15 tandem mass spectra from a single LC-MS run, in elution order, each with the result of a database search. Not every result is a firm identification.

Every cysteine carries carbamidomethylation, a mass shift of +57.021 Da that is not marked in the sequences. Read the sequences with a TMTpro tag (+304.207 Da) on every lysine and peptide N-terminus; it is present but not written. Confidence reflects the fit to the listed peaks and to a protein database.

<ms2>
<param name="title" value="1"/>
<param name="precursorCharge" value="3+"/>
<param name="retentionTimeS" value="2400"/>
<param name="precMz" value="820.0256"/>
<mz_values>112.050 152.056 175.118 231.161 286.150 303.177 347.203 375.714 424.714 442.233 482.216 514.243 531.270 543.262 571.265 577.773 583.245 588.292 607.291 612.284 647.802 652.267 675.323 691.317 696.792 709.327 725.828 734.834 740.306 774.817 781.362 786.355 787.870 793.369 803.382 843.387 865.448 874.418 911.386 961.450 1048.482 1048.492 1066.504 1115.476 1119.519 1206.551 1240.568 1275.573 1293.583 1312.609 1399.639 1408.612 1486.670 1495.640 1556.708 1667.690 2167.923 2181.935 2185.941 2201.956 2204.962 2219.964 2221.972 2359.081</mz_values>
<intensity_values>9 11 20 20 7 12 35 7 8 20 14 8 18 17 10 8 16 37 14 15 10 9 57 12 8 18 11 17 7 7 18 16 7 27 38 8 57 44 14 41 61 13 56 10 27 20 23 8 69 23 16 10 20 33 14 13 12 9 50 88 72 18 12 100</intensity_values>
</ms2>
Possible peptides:
1) RYS[+79.9663]GDSDSSASSAQSGPMGAR (99%)
Share of listed intensity explained: 52% | Backbone bonds with an ion: 16 of 20 | Organism: Mus musculus
Fragment matches:
175.118: y1
231.161: b1^2+
286.150: y3-NH3
303.177: y3
347.203: b3-H3PO4^2+
375.714: b4-H3PO4^2+
482.216: b5^2+
514.243: y5-NH3
531.270: y5
571.265: y6-NH3
577.773: b8-H3PO4^2+
583.245: b7^2+
588.292: y6
675.323: y7
696.792: b10-H2O^2+
740.306: b11-H2O^2+
786.355: y8-NH3
803.382: y8
843.387: b14-H3PO4^2+
865.448: b5-H3PO4
874.418: y9
961.450: y10
1048.482: y11
1119.519: y12
1206.551: y13
1275.573: y14-H2O
1293.583: y14
1312.609: b10-H3PO4
1399.639: b11-H3PO4
1408.612: y15
1486.670: b12-H3PO4
1495.640: y16
1667.690: y18

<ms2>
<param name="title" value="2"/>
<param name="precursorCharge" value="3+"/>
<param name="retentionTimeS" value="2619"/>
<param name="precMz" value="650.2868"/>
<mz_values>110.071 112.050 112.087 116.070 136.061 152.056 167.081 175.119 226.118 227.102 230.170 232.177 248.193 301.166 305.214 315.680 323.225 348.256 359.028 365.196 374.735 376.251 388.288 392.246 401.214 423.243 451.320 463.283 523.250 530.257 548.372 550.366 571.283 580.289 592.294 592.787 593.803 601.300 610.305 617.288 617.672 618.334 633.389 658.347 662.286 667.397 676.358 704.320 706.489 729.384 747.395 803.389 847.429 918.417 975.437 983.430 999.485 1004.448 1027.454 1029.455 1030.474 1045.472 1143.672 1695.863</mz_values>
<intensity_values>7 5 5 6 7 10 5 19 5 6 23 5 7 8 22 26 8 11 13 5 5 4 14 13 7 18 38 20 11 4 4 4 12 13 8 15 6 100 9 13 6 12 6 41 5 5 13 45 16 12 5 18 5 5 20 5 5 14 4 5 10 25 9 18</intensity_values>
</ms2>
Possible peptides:
1) SAS[+79.9663]SGAEGDVSSEREP (55%)
2) SASS[+79.9663]GAEGDVSSEREP (45%)
The fragments leave the site open.
Organism: Mus musculus
Fragment matches (best match):
112.087: imm. R-NH3
116.070: y1
227.102: y2-H2O
305.214: tag ion
392.246: b1
401.214: y3
463.283: b2
530.257: y4
617.288: y5
676.358: b5-H3PO4
704.320: y6
747.395: b6-H3PO4
803.389: y7
918.417: y8
975.437: y9

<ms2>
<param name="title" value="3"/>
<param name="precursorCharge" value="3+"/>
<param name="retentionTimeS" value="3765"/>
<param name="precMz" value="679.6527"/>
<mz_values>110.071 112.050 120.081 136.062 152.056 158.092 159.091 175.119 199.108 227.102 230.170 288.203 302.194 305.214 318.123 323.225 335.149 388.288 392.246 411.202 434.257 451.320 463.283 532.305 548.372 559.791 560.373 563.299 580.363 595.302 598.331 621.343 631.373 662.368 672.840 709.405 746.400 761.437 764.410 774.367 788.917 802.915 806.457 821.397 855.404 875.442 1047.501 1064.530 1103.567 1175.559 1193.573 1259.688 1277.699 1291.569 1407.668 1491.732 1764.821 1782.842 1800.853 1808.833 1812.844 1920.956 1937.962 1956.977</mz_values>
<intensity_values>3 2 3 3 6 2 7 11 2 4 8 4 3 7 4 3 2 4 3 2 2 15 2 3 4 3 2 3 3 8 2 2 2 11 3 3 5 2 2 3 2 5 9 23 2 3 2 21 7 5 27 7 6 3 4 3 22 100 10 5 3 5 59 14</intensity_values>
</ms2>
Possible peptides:
1) SAS[+79.9663]VDESRPEFICR (99%)
Share of listed intensity explained: 31% | Backbone bonds with an ion: 9 of 13 | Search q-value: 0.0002 | Organism: Mus musculus
Fragment matches:
120.081: imm. F
158.092: y1-NH3
175.119: y1
305.214: tag ion
318.123: y2-NH3
335.149: y2
392.246: b1
411.202: y6^2+
463.283: b2
532.305: b3-H3PO4
559.791: b8-H3PO4^2+
595.302: y4
631.373: b4-H3PO4
672.840: b10-H3PO4^2+
746.400: b5-H3PO4
774.367: y13-H3PO4^2+
802.915: b12-H3PO4^2+
821.397: y6
875.442: b6-H3PO4
1047.501: y8-NH3
1064.530: y8
1175.559: y9-H2O
1193.573: y9
1291.569: y10-NH3
1407.668: y11
1491.732: b11-H3PO4

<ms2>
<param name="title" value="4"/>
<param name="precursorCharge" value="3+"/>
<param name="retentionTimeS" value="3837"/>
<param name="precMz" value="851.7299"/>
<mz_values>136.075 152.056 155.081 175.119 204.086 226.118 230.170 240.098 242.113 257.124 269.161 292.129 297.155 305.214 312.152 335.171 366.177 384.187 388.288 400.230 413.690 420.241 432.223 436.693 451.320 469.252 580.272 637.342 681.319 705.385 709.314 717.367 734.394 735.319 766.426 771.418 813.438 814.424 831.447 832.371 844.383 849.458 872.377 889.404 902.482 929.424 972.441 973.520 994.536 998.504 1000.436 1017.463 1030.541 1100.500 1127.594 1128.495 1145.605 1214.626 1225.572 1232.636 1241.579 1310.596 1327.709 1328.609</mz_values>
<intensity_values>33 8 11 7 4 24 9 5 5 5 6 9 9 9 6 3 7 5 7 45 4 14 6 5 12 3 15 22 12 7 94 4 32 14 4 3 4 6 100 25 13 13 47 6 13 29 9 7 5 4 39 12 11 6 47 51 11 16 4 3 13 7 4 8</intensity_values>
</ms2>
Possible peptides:
1) DCEYQQISPGAAPPPAS[+79.9663]PGAR (99%)
Share of listed intensity explained: 83% | Backbone bonds with an ion: 13 of 20 | Organism: Mus musculus
Fragment matches:
136.075: imm. Y
155.081: internal PG
175.119: y1
226.118: internal PGA
242.113: internal SPG
257.124: internal QQ
292.129: internal YQ
297.155: internal PGAA
305.214: tag ion
400.230: y4
420.241: b1
469.252: y5-H3PO4
580.272: b2
637.342: y7-H3PO4
681.319: a3
709.314: b3
734.394: y8-H3PO4
735.319: y7
831.447: y9-H3PO4
832.371: y8
844.383: a4
872.377: b4
902.482: y10-H3PO4
929.424: y9
972.441: a5
973.520: y11-H3PO4
1000.436: b5
1030.541: y12-H3PO4
1100.500: a6
1127.594: y13-H3PO4
1128.495: b6
1214.626: y14-H3PO4
1225.572: y13
1241.579: b7
1310.596: b8-H2O
1327.709: y15-H3PO4
1328.609: b8

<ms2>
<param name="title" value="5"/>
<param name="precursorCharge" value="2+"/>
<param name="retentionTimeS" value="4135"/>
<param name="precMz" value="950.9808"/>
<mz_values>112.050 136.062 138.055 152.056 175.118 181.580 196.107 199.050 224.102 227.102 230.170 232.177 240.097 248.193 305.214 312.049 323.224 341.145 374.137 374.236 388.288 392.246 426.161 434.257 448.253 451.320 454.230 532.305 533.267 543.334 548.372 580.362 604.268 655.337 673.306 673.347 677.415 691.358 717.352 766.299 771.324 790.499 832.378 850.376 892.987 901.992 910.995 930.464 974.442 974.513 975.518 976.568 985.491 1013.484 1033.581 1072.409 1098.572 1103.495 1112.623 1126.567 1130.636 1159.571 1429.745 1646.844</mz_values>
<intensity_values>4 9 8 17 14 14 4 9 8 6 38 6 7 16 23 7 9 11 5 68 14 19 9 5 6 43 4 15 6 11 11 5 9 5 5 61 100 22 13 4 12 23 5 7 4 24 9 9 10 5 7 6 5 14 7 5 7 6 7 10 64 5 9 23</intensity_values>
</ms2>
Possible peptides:
1) S[+79.9663]PSDPGGELPEK (80%)
2) SPS[+79.9663]DPGGELPEK (20%)
The fragments leave the site open.
Organism: Mus musculus
Fragment matches (best match):
227.102: internal PE
305.214: tag ion
341.145: internal PGGE
451.320: y1
454.230: internal PGGEL
580.362: y2
673.347: b4-H3PO4
677.415: y3
771.324: b4
790.499: y4
901.992: parent-H3PO4^2+
976.568: y6
1013.484: b8-H3PO4
1033.581: y7
1112.623: y8-H2O
1126.567: b9-H3PO4
1130.636: y8
1429.745: y11

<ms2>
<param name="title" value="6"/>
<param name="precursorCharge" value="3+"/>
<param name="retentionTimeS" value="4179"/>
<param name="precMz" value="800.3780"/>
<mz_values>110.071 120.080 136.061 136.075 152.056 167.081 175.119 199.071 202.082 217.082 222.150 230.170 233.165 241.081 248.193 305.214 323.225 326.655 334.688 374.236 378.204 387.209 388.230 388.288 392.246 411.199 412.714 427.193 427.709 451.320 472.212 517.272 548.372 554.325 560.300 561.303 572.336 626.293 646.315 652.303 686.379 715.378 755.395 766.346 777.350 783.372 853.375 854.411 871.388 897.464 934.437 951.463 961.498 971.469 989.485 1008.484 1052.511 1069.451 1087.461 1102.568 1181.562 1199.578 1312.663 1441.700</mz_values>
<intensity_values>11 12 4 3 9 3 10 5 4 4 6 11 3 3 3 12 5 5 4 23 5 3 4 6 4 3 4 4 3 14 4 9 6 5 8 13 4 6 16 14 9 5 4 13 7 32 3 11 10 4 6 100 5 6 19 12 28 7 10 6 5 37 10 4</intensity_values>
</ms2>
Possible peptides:
1) S[+79.9663]PTNSSEIFTPAHEENVR (98%)
Share of listed intensity explained: 67% | Backbone bonds with an ion: 13 of 17 | Organism: Mus musculus
Fragment matches:
110.071: imm. H
120.080: imm. F
175.119: y1
199.071: internal SE-H2O
202.082: internal NS
217.082: internal SE
305.214: tag ion
388.230: y3
427.709: y7^2+
472.212: b1
517.272: y4
572.336: b3-H3PO4
646.315: y5
652.303: b3-H2O
686.379: b4-H3PO4
766.346: b4-H2O
783.372: y6
853.375: b5-H2O
854.411: y7
871.388: b5
934.437: y8-NH3
951.463: y8
989.485: b7-H3PO4
1052.511: y9
1069.451: b7-H2O
1087.461: b7
1102.568: b8-H3PO4
1181.562: y10-H2O
1199.578: y10
1312.663: y11
1441.700: y12

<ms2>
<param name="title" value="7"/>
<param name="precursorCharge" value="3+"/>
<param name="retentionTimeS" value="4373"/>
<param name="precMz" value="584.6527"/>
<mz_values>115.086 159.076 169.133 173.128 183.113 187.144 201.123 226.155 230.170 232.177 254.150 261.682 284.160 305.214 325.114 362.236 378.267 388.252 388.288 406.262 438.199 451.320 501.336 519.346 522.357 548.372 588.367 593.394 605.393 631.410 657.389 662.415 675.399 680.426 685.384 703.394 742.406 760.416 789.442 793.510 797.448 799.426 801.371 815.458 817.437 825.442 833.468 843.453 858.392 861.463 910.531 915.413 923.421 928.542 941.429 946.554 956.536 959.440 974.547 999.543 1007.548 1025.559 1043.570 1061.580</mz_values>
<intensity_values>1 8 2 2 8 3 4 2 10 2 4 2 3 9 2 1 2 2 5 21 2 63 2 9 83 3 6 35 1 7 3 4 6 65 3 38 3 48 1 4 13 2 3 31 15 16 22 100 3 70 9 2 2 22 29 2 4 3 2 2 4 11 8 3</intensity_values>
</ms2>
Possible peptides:
1) TIS[+79.9663]DGTISAAK (99%)
Share of listed intensity explained: 62% | Backbone bonds with an ion: 9 of 10 | Organism: Mus musculus
Fragment matches:
159.076: internal GT
173.128: internal IS-CO
183.113: internal IS-H2O
201.123: internal IS
261.682: y2^2+
305.214: tag ion
378.267: a1
388.252: y5-H2O^2+
406.262: b1
451.320: y1
501.336: b2-H2O
519.346: b2
522.357: y2
588.367: b3-H3PO4
593.394: y3
662.415: y4-H2O
680.426: y4
703.394: b4-H3PO4
760.416: b5-H3PO4
793.510: y5
801.371: b4
858.392: b5
861.463: b6-H3PO4
941.429: b6-H2O
959.440: b6
974.547: b7-H3PO4
1061.580: b8-H3PO4

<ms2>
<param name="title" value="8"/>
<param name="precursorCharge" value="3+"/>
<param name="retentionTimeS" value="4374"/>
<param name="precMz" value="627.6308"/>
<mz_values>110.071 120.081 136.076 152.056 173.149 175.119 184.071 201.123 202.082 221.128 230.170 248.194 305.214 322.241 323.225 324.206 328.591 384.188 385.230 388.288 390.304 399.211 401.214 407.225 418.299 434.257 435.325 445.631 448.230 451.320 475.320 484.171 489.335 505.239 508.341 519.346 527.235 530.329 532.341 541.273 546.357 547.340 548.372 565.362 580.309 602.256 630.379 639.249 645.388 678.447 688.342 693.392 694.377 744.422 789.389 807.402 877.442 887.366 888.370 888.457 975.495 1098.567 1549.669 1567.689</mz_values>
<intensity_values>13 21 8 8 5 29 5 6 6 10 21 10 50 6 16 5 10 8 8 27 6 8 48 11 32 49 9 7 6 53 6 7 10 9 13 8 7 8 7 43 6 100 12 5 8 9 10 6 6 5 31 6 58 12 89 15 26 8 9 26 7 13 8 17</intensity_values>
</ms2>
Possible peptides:
1) EIM[+15.9949]NSVTFGT[+79.9663]PER (99%)
Share of listed intensity explained: 59% | Backbone bonds with an ion: 7 of 12 | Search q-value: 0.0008 | Organism: Mus musculus
Fragment matches:
120.081: imm. F
175.119: y1
184.071: internal NS-H2O
201.123: internal VT
202.082: internal NS
305.214: tag ion
384.188: y3-NH3
401.214: y3
434.257: b1
519.346: a2
541.273: y5-H3PO4
547.340: b2
630.379: b3-CH4SO
639.249: y5
688.342: y6-H3PO4
694.377: b3
744.422: b4-CH4SO
789.389: y7-H3PO4
877.442: b5-H2O
887.366: y7
888.370: y7 13C
888.457: y8-H3PO4
975.495: y9-H3PO4

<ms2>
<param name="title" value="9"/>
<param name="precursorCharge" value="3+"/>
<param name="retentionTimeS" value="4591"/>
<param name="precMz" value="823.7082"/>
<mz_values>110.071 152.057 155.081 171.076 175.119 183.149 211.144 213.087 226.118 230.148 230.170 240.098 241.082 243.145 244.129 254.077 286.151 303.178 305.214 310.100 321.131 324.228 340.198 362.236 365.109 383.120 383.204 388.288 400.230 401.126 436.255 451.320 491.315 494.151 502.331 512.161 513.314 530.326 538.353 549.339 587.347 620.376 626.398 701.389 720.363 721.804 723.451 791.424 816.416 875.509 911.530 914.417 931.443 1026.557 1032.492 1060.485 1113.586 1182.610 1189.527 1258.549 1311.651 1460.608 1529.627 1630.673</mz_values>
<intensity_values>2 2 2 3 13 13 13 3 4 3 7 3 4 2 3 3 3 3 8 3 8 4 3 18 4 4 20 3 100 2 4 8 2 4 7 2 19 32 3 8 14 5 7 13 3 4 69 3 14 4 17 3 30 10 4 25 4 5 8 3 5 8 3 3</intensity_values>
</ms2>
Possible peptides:
1) GPAGNDDEES[+79.9663]SDSTPLLPGAR (95%)
Share of listed intensity explained: 82% | Backbone bonds with an ion: 17 of 20 | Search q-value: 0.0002 | Organism: Mus musculus
Fragment matches:
155.081: internal PG
175.119: y1
183.149: internal PL-CO
211.144: internal PL
226.118: internal PAG
286.151: y3-NH3
303.178: y3
305.214: tag ion
324.228: internal PLL
362.236: b1
383.204: y4-NH3
400.230: y4
502.331: a3
513.314: y5
530.326: b3
549.339: internal PLLPGA
587.347: b4
626.398: y6
701.389: b5
723.451: y7
816.416: b6
911.530: y9
914.417: b7-NH3
931.443: b7
1026.557: y10
1032.492: a8
1060.485: b8
1113.586: y11
1182.610: y12-H3PO4
1189.527: b9
1258.549: b10-H3PO4
1311.651: y13-H3PO4
1460.608: b12-H3PO4

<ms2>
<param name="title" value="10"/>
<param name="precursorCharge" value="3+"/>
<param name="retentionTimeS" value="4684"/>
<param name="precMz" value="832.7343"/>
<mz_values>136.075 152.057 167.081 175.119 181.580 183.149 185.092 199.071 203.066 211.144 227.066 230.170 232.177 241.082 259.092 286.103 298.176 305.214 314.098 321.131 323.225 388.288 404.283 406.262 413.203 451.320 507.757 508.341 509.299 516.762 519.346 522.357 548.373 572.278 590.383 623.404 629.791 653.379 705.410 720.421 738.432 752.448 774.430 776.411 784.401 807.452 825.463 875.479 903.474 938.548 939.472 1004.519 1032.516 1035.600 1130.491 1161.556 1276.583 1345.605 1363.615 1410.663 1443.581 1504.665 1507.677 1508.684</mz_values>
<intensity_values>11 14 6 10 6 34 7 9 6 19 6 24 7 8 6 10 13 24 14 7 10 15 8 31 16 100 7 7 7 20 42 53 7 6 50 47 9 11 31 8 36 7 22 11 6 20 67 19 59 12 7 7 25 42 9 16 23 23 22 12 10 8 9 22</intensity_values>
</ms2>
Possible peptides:
1) TIADS[+79.9663]EEEDSPLSDTAK (99%)
Share of listed intensity explained: 71% | Backbone bonds with an ion: 12 of 16 | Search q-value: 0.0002
Fragment matches:
167.081: internal SP-H2O
183.149: internal PL-CO
185.092: internal SP
203.066: internal DS
211.144: internal PL
241.082: internal EE-H2O
259.092: internal EE
298.176: internal SPL
305.214: tag ion
406.262: b1
413.203: internal DSPL
451.320: y1
509.299: y7-H2O^2+
519.346: b2
522.357: y2
590.383: b3
623.404: y3
705.410: b4
720.421: y4-H2O
738.432: y4
774.430: b5-H3PO4
807.452: y5-H2O
825.463: y5
903.474: b6-H3PO4
938.548: y6
1032.516: b7-H3PO4
1035.600: y7
1130.491: b7
1161.556: b8-H3PO4
1276.583: b9-H3PO4
1363.615: b10-H3PO4
1443.581: b10-H2O

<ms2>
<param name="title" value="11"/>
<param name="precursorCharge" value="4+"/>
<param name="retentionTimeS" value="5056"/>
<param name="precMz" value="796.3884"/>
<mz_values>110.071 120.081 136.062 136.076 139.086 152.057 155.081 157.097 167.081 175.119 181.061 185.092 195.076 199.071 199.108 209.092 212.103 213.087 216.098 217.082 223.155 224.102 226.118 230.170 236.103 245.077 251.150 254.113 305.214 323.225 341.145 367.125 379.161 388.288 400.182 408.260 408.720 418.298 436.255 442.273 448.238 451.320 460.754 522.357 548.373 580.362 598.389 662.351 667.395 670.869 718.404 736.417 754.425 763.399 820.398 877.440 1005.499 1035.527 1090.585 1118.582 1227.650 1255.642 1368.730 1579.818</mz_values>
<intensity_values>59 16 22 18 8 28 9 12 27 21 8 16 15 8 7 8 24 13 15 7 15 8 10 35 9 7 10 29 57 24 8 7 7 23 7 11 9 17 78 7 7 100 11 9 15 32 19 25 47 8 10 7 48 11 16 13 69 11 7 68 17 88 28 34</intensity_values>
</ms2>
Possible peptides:
1) MPETNQLHLPNPSSQADS[+79.9663]PSSEK (90%)
Share of listed intensity explained: 68% | Backbone bonds with an ion: 13 of 22 | Organism: Mus musculus
Fragment matches:
110.071: imm. H
157.097: internal PS-CO
167.081: internal PS-H2O
185.092: internal PS
199.071: internal SE-H2O
212.103: internal PN
216.098: internal TN
217.082: internal SE
223.155: internal LH-CO
251.150: internal LH
305.214: tag ion
400.182: internal PSSQ
408.260: a1
436.255: b1
451.320: y1
460.754: y6-H3PO4^2+
580.362: y2
662.351: b3
667.395: y3
736.417: y4-H2O
754.425: y4
763.399: b4
877.440: b5
1005.499: b6
1035.527: y7-H3PO4
1090.585: a7
1118.582: b7
1227.650: a8
1255.642: b8
1368.730: b9
1579.818: b11

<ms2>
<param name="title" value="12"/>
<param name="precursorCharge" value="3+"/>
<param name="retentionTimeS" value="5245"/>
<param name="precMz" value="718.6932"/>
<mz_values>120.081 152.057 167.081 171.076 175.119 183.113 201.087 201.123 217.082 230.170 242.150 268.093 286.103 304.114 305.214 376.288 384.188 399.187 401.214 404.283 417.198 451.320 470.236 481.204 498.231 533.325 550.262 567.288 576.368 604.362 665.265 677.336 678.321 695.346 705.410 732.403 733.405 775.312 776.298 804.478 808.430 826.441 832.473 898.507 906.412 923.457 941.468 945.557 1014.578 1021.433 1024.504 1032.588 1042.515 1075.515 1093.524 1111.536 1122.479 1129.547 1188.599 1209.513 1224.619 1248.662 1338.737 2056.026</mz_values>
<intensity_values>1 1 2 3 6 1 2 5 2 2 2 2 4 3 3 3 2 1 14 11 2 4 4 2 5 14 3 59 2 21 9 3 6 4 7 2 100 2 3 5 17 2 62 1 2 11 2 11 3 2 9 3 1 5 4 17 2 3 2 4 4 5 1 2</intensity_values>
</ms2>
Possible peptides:
1) VEAEVLSTDIQPS[+79.9663]PER (99%)
Share of listed intensity explained: 88% | Backbone bonds with an ion: 12 of 15 | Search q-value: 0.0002 | Organism: Mus musculus
Fragment matches:
175.119: y1
183.113: internal LS-H2O
201.087: internal EA
201.123: internal LS
217.082: internal TD
242.150: internal IQ
286.103: internal STD-H2O
304.114: internal STD
305.214: tag ion
376.288: a1
384.188: y3-NH3
401.214: y3
404.283: b1
417.198: internal LSTD
470.236: y4-H3PO4
533.325: b2
567.288: y5-H3PO4
576.368: a3
604.362: b3
665.265: y5
695.346: y6-H3PO4
705.410: a4
733.405: b4
775.312: y6-H2O
776.298: y6-NH3
804.478: a5
808.430: y7-H3PO4
832.473: b5
906.412: y7
923.457: y8-H3PO4
945.557: b6
1014.578: b7-H2O
1021.433: y8
1024.504: y9-H3PO4
1032.588: b7
1111.536: y10-H3PO4
1122.479: y9
1209.513: y10
1224.619: y11-H3PO4
1248.662: b9

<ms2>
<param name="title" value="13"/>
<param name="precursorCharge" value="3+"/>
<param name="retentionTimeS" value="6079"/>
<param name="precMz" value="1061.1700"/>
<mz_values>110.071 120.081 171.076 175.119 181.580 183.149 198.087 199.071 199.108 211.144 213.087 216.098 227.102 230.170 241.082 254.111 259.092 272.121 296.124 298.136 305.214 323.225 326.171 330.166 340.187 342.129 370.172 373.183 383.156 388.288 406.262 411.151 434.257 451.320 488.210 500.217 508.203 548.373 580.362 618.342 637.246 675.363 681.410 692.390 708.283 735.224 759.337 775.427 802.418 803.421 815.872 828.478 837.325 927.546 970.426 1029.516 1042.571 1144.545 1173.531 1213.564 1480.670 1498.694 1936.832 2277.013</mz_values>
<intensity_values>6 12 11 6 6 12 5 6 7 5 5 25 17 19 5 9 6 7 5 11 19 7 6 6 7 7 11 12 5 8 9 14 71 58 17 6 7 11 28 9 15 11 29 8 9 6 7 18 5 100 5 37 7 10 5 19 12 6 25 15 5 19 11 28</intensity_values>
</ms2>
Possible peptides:
1) EPSGQPEDS[+79.9663]PEAETSTLDVFTEK (80%)
2) EPSGQPEDSPEAETS[+79.9663]TLDVFTEK (10%)
The fragments leave the site open.
Organism: Mus musculus
Fragment matches (best match):
120.081: imm. F
199.108: internal PE-CO
227.102: internal PE
305.214: tag ion
330.166: internal TLD
342.129: internal PED
370.172: internal PSGQ
406.262: a1
434.257: b1
451.320: y1
580.362: y2
618.342: b3
675.363: b4
681.410: y3
735.224: internal PEDS[+79.9663]PE
775.427: a5
803.421: b5
828.478: y4
927.546: y5
1029.516: b7
1042.571: y6
1144.545: b8
1213.564: b9-H3PO4

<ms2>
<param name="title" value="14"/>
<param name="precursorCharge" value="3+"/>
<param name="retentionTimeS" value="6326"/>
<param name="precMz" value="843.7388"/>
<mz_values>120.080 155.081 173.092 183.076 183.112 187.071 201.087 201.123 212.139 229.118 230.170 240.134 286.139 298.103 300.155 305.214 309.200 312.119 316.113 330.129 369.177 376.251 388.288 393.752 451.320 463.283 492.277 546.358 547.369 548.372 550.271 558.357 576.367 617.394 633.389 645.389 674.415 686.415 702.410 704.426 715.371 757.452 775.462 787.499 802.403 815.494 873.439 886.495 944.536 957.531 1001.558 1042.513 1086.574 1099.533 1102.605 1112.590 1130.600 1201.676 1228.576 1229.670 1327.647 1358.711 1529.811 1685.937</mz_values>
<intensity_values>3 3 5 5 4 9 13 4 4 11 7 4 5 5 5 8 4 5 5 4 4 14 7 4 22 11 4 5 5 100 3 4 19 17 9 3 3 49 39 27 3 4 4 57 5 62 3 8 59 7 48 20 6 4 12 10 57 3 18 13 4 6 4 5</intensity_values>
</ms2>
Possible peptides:
1) ASLGS[+79.9663]LEGEVEAEASS[+79.9663]PK (99%)
Share of listed intensity explained: 75% | Backbone bonds with an ion: 13 of 17 | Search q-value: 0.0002 | Organism: Mus musculus
Fragment matches:
173.092: internal EA-CO
183.076: internal EA-H2O
183.112: internal SL-H2O
187.071: internal EG
201.087: internal EA
201.123: internal SL
229.118: internal EV
286.139: internal GEV
298.103: internal EGE-H2O
300.155: internal LEG
305.214: tag ion
309.200: y3-H3PO4^2+
312.119: internal EAE-H2O
316.113: internal EGE
330.129: internal EAE
376.251: b1
451.320: y1
463.283: b2
548.372: y2
558.357: b3-H2O
576.367: b3
617.394: y3-H3PO4
633.389: b4
702.410: b5-H3PO4
704.426: y4-H3PO4
715.371: y3
775.462: y5-H3PO4
802.403: y4
815.494: b6-H3PO4
873.439: y5
944.536: b7-H3PO4
1001.558: b8-H3PO4
1042.513: b7
1099.533: b8
1130.600: b9-H3PO4
1228.576: b9
1229.670: b10-H3PO4
1327.647: b10
1358.711: b11-H3PO4

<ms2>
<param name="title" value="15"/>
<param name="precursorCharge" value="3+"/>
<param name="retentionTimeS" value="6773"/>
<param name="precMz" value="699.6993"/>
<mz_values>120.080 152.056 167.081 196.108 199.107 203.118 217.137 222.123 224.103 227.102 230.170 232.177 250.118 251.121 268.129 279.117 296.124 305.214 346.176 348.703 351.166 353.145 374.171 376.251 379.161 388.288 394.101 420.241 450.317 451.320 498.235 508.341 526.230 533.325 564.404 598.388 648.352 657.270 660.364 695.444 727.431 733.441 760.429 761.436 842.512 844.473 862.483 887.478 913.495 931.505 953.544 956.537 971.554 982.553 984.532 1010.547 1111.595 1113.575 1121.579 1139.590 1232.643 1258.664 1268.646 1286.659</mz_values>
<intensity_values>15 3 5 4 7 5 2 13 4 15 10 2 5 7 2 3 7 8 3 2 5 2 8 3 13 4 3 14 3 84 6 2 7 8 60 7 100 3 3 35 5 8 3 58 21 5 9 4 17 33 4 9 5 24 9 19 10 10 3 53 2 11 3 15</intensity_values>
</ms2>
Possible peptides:
1) DIDITS[+79.9663]PEFMIK (98%)
Share of listed intensity explained: 61% | Backbone bonds with an ion: 10 of 11 | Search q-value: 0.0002 | Organism: Mus musculus
Fragment matches:
120.080: imm. F
199.107: internal PE-CO
227.102: internal PE
251.121: internal FM-CO
279.117: internal FM
305.214: tag ion
374.171: internal PEF
394.101: internal S[+79.9663]PE
420.241: b1
451.320: y1
533.325: b2
564.404: y2
648.352: b3
695.444: y3
733.441: a4
761.436: b4
842.512: y4
844.473: b5-H2O
862.483: b5
931.505: b6-H3PO4
953.544: y5-H2O
971.554: y5

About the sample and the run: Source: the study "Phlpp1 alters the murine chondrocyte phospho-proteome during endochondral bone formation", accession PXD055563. Organism(s): Mus musculus. The sample: material: chondrocytes; extract: phosphopeptide enriched (Fe-NTA); fraction: 09. The digesting enzyme was trypsin. Acquisition instrument: Orbitrap Fusion Lumos.